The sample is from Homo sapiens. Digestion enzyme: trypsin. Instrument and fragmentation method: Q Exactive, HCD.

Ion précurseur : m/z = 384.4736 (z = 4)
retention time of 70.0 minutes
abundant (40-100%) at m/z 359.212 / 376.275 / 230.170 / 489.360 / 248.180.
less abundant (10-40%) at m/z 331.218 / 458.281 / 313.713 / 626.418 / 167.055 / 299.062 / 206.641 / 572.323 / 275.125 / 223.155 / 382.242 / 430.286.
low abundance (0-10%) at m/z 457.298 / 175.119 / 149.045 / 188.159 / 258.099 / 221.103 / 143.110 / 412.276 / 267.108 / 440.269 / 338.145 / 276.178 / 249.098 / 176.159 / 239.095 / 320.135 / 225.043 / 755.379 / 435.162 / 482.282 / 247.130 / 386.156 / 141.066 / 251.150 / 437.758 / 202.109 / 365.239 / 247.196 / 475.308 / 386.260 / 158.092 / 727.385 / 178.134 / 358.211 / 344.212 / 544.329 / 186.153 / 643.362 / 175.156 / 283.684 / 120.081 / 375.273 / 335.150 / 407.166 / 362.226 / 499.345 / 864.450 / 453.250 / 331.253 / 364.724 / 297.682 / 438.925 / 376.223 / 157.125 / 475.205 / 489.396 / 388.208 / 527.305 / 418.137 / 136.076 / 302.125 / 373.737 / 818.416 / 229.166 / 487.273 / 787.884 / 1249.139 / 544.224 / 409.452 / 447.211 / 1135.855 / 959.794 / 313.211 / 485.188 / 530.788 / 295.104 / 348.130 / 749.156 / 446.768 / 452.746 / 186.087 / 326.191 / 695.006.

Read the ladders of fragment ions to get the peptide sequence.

Precursor: m/z 384.4736; charge: 4+; neutral mass: 1533.865 Da.

Series: y; read from: C-terminus; start: water plus a proton (19.018):
y1 376.275: +357.257 = K(+229.16)
y2 489.360: +113.085 = L/I
y3 626.418: +137.058 = H
MH+ minus the last y ion: 908.45 = a gap (residues unknown)

b ions, from the N-terminus, starting at a proton (1.007):
b1 359.212: +358.205 = E with the terminal +229.16
b2 458.281: +99.069 = V
b3 572.323: +114.042 = N
b4 643.362: +71.039 = A

Joining the ladders at b 643.362 and y 626.418: 266.10 = a gap that may be E + H (this step gives no order)

What the steps support is (tmt)-EVNA<gap 266.10>HLK(tmt); they leave the rest open. Any L could be I.

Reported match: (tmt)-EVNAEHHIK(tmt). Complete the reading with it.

The gap of 266.10 is EH, calculated 266.102.
Whole peptide: calculated 1533.867 Da, measured 1533.865.

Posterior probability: 99%
Matched peaks: 158.092 [internal-NA-CO]; 186.087 [internal-NA]; 223.155 [internal-HI-CO]; 230.170 [intact tag]; 247.130 [internal-HH-CO]; 249.098 [internal-EH-H2O]; 251.150 [internal-HI]; 267.108 [internal-EH]; 275.125 [internal-HH]; 313.713 [y3²⁺]; 320.135 [internal-AEH-H2O]; 331.218 [a1]; 338.145 [internal-AEH]; 359.212 [b1]; 376.275 [y1]; 382.242 [y4²⁺]; 388.208 [internal-HHI]; 430.286 [a2]; 437.758 [y5-H2O²⁺]; 440.269 [b2-H2O]; 458.281 [b2]; 475.205 [internal-AEHH]; 482.282 [y6²⁺]; 489.360 [y2]; 530.788 [y7-NH3²⁺]; 544.329 [a3]; 572.323 [b3]; 626.418 [y3]; 643.362 [b4]; 755.379 [b5-NH3]